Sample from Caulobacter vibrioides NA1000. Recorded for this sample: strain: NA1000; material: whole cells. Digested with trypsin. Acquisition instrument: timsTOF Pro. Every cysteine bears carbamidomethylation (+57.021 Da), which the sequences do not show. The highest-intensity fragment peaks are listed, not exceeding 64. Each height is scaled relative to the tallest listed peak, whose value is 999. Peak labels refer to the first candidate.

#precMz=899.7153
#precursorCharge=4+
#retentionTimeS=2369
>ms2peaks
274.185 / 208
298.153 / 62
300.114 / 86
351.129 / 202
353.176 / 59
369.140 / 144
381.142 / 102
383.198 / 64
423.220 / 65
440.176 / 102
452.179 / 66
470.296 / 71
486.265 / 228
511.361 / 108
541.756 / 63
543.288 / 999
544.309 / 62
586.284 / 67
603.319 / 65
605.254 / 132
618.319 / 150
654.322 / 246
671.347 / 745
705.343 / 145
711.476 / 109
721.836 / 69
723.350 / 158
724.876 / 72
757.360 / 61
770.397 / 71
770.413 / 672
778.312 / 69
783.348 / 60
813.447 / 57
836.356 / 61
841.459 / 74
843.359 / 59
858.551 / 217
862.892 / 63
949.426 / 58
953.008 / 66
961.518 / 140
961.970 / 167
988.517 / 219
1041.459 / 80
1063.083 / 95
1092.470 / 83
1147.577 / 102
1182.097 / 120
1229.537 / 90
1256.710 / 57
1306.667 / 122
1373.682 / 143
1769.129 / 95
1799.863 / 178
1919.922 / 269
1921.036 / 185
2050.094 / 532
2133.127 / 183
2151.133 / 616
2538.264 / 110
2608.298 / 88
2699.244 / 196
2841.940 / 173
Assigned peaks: y2 = 274.19, y4 = 486.27, y5 = 543.29, y6 = 671.35, y7 = 770.41, y8 = 841.46, y9 = 988.52, y14(2+) = 723.35, b5 = 511.36, b7 = 711.48, b8 = 858.55, b18 = 1921.04, b19 = 2050.09, b20 = 2151.13, b22(2+) = 1182.10, b25 = 2608.30, y6-17 = 654.32, b20-18 = 2133.13, PPEV internal = 423.22, PDSSAF internal = 605.25
Best hit: KILGVTVFPNADDKPPEVETPDSSAFAVQGPDVR
Estimated confidence: fairly confident, 90%
Modifications: none
Precursor mass error: +3.2 ppm
Organism: Caulobacter vibrioides
Stretches of unproven order: K1-V5, T6-V7, P9-V18, P21-D22, S23-A25, P31-D32, V33-R34